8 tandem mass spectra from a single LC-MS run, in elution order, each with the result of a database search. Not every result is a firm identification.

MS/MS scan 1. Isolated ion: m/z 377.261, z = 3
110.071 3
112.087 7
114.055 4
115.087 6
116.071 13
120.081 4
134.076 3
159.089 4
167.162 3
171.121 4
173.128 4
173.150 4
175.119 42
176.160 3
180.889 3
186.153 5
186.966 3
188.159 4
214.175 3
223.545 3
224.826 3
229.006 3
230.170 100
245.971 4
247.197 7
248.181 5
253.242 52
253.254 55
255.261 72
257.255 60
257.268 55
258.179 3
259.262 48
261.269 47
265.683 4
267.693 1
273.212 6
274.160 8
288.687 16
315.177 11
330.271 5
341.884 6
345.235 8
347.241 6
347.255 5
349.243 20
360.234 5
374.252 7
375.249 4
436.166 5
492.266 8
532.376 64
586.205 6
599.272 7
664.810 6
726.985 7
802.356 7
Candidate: none found
Precursor neutral mass: 1128.761 Da

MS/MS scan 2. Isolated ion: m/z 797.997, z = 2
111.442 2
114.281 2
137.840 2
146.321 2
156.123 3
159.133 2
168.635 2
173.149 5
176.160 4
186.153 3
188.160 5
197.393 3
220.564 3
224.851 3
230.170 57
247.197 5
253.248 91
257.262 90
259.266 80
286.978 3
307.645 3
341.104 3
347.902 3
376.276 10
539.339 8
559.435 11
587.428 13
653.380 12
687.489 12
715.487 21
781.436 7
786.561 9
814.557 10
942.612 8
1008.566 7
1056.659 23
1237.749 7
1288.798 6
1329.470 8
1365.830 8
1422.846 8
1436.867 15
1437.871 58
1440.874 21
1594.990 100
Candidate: (+229.16)-K(+229.16)LNANGYK(+229.16)
Reliability: 30%
Other contenders: (+229.16)-K(+229.16)LNAGNYK(+229.16) - 25%
Two adjacent residues could be the other way round.
Precursor neutral mass: 1593.979 Da
Interpreted peaks (best match):
- precursor, 1594.99
- cleaved tag, 230.17
- b6, 1056.66
- b1, 587.43
- a1, 559.44
- y1, 376.28
- b3, 814.56
- a3, 786.56
- y2, 539.34
- y7, 1008.57
- y5, 781.44

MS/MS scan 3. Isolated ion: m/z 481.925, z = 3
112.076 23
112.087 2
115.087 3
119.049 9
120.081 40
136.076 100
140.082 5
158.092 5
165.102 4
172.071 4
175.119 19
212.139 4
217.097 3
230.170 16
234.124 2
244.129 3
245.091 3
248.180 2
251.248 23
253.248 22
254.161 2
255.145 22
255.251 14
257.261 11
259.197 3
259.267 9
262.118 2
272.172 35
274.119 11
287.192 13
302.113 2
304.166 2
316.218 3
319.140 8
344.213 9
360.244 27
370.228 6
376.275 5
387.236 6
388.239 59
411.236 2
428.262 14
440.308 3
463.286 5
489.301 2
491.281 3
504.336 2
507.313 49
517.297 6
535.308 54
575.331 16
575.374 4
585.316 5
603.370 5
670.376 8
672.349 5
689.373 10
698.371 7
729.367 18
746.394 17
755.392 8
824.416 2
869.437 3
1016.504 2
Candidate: no confident match
Precursor neutral mass: 1442.753 Da

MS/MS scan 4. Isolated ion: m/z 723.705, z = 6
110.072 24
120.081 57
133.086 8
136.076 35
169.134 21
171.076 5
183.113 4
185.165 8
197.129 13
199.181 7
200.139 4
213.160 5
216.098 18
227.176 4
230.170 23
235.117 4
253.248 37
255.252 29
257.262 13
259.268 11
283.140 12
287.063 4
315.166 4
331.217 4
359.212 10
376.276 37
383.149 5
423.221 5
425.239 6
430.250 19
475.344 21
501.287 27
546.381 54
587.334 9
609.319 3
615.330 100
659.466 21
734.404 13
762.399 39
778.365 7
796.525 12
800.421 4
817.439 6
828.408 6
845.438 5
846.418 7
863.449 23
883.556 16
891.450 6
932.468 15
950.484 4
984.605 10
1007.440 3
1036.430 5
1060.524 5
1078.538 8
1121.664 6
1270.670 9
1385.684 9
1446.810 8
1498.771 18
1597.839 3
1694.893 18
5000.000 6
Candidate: [+229.1629]-EAANFTSQVIIMNHPGQIGNGYAPVLDC[+45.9877]HTSHIAVK[+229.1629]
Reliability: 90%
Precursor neutral mass: 4336.186 Da
Interpreted peaks:
- b4, 615.33
- imm. F, 120.08
- y3, 546.38
- b5, 762.40
- y1, 376.28
- imm. Y, 136.08
- b3, 501.29
- imm. H, 110.07
- b6, 863.45
- cleaved tag, 230.17
- internal PV-CO, 169.13
- y4, 659.47
- y2, 475.34
- b2, 430.25
- internal SQ, 216.10
- y11, 1498.77
- y13, 1694.89
- y6, 883.56
- b7-H2O, 932.47
- internal PV, 197.13
- a5, 734.40
- internal PGQ, 283.14
- y5, 796.53
- y7, 984.61
- b1, 359.21
- y9, 1270.67
- a4, 587.33
- y10, 1385.68
- b8, 1078.54
- internal VI-CO, 185.17
- b6-NH3, 846.42
- internal II-CO, 199.18
- y8, 1121.66
- internal PVLD, 425.24
- internal MNH, 383.15
- b8-H2O, 1060.52
- b6-H2O, 845.44
- internal VI, 213.16
- internal II, 227.18
- internal HP, 235.12
- internal C[+45.9877]H, 287.06
- internal SQV, 315.17
- a1, 331.22
- b7, 950.48
- y12, 1597.84

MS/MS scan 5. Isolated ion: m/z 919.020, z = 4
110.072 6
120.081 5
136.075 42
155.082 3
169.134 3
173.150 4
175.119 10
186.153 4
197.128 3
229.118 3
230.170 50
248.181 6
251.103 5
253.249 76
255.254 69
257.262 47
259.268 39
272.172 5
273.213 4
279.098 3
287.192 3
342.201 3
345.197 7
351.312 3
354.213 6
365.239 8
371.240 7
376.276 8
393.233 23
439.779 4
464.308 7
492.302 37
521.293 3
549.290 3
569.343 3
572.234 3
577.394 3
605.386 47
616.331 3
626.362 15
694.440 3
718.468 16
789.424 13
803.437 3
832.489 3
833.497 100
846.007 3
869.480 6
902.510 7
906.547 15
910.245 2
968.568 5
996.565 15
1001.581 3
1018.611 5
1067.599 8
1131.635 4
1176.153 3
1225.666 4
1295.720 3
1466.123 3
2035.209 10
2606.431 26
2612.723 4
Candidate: (+229.16)-YVLLDYAPGTSNDK(+229.16)VLYGPTPVRDGFK(+229.16)
Reliability: 90%
Theoretical neutral mass: 3672.0172 Da | Intensity explained: 53% | Precursor neutral mass: 3672.051 Da
Interpreted peaks:
- b5, 833.50
- cleaved tag, 230.17
- b3, 605.39
- imm. Y, 136.08
- b2, 492.30
- y20, 2606.43
- b1, 393.23
- b4, 718.47
- b6, 996.57
- y14, 2035.21
- b7, 1067.60
- a1, 365.24
- y1, 376.28
- a2, 464.31
- y20+++, 869.48
- a6, 968.57
- internal DY-CO, 251.10
- imm. F, 120.08
- y8-NH3, 1131.64
- internal LD, 229.12
- y17++, 1176.15
- internal PV-CO, 169.13
- internal LLD, 342.20
- internal PV, 197.13
- a3, 577.39
- internal PG, 155.08
- internal PGTSND, 572.23
- internal DY, 279.10

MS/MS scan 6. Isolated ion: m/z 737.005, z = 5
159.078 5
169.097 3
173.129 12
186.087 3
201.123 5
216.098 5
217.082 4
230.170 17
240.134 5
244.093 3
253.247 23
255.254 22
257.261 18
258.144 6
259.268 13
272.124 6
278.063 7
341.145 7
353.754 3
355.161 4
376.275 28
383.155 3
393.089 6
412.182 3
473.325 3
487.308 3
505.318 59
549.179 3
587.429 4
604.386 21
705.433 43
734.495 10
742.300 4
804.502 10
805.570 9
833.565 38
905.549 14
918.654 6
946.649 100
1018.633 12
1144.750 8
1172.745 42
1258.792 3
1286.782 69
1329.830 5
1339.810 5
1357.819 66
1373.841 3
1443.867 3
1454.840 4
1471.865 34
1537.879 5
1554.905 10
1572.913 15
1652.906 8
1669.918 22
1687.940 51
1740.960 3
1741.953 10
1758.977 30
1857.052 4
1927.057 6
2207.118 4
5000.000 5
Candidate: [+229.1629]-K[+229.1629]FVLPENANTDAVSAVC[+45.9877]QDGVLTVTVEK[+229.1629]
Reliability: 90%
Taxon: Pisum sativum | Precursor neutral mass: 3679.989 Da
Interpreted peaks:
- b4, 946.65
- b7, 1286.78
- b8, 1357.82
- y2, 505.32
- b11, 1687.94
- y4, 705.43
- b6, 1172.75
- b3, 833.57
- b9, 1471.87
- b12, 1758.98
- y1, 376.28
- b11-H2O, 1669.92
- y3, 604.39
- cleaved tag, 230.17
- b10, 1572.91
- y6, 905.55
- internal TV-CO, 173.13
- y7, 1018.63
- y5, 804.50
- b10-H2O, 1554.91
- b2, 734.50
- b12-NH3, 1741.95
- a3, 805.57
- a6, 1144.75
- internal C[+45.9877]Q, 278.06
- internal PEN, 341.15
- a4, 918.65
- internal C[+45.9877]QD, 393.09
- b14-H2O, 1927.06
- internal AVS, 258.14
- internal DGV, 272.12
- internal TV, 201.12
- internal NT, 216.10
- a8, 1329.83
- internal AVS-H2O, 240.13
- b8-H2O, 1339.81
- internal SA, 159.08
- b9-NH3, 1454.84
- b1, 587.43
- internal TD, 217.08
- a7, 1258.79
- internal PENA, 412.18
- y2-H2O, 487.31
- b12-H2O, 1740.96
- internal EN, 244.09
- internal NA, 186.09
- a9, 1443.87

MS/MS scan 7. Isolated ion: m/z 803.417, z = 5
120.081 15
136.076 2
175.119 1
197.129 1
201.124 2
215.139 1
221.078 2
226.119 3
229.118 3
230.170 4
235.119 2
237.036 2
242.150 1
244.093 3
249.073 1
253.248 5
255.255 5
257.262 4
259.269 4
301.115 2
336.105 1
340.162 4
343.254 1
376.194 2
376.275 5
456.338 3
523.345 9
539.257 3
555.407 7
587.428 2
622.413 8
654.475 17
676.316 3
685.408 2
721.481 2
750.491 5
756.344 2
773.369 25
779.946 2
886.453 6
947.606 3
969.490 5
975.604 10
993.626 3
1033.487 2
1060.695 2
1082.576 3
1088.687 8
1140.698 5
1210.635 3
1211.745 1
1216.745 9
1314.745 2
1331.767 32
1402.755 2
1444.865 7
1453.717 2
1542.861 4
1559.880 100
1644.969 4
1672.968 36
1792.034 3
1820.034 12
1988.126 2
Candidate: [+229.1629]-K[+229.1629]YPQLQDLDLFVSC[+45.9877]VEINEGALM[+15.9949]LPHYNSR
Reliability: 90%
Precursor neutral mass: 4012.049 Da
Interpreted peaks:
- b9, 1559.88
- b10, 1672.97
- b7, 1331.77
- y6, 773.37
- imm. F, 120.08
- b11, 1820.03
- b4, 975.60
- b6, 1216.75
- b5, 1088.69
- b8, 1444.87
- y7, 886.45
- b2, 750.49
- y8-CH4SO, 969.49
- a10, 1644.97
- b9-NH3, 1542.86
- cleaved tag, 230.17
- y4, 539.26
- y9-CH4SO, 1082.58
- y11-CH4SO, 1210.64
- internal PQ, 226.12
- internal QD, 244.09
- internal DL, 229.12
- a11, 1792.03
- a4, 947.61
- y5, 676.32
- internal PH, 235.12
- b1, 587.43
- internal NEG, 301.12
- y3, 376.19
- b13-H2O, 1988.13
- imm. Y, 136.08
- a5, 1060.70
- internal SC[+45.9877], 237.04
- y13-CH4SO, 1453.72
- y6-NH3, 756.34
- internal C[+45.9877]V-CO, 221.08
- y8, 1033.49
- internal DL-CO, 201.12
- b7-NH3, 1314.75
- y1, 175.12
- internal C[+45.9877]V, 249.07
- internal VSC[+45.9877], 336.11
- internal QL, 242.15

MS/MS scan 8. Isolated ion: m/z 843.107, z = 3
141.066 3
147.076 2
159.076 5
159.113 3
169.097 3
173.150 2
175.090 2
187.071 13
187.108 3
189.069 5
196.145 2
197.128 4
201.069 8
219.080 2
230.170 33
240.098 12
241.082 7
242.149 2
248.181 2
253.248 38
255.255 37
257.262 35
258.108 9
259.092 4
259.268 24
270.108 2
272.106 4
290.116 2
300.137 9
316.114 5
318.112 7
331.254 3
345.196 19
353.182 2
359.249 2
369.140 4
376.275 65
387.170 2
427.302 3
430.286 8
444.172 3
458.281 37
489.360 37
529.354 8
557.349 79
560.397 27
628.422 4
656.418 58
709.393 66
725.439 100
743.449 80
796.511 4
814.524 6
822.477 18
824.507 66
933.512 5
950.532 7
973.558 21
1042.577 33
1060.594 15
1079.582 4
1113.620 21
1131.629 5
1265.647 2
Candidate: [+229.1629]-DLVVSVMSAMGEEQIC[+45.9877]ALK[+229.1629]
Reliability: 90%
Taxon: Pisum sativum | Precursor neutral mass: 2526.299 Da
Interpreted peaks:
- b5-H2O, 725.44
- b5, 743.45
- b3, 557.35
- b6-H2O, 824.51
- y4, 709.39
- y1, 376.28
- b4, 656.42
- b2, 458.28
- y2, 489.36
- b8-H2O, 1042.58
- cleaved tag, 230.17
- y3, 560.40
- b9-H2O, 1113.62
- b7, 973.56
- b1, 345.20
- y5, 822.48
- b8, 1060.59
- internal GE, 187.07
- internal EQ-H2O, 240.10
- internal EQ, 258.11
- internal MS-H2O, 201.07
- a2, 430.29
- a3, 529.35
- internal EE-H2O, 241.08
- internal MGE, 318.11
- y6, 950.53
- internal SA, 159.08
- b9, 1131.63
- internal GEE, 316.11
- y6-NH3, 933.51
- internal MG, 189.07
- y7, 1079.58
- internal MSA-H2O, 272.11
- a4, 628.42
- internal EE, 259.09
- internal VS-H2O, 169.10
- internal VS-CO, 159.11
- internal SA-H2O, 141.07
- internal VS, 187.11
- internal GEEQ, 444.17
- y9, 1265.65
- internal MSA, 290.12
- internal MS, 219.08
- y1-NH3, 359.25
- internal QI, 242.15

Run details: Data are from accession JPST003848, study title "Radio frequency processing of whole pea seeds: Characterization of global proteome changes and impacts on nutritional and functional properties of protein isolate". The sample originates from Lathyrus oleraceus subsp. oleraceus. Sample conditions: material: seed protein isolate. Cleaved with trypsin. Measured on Q Exactive.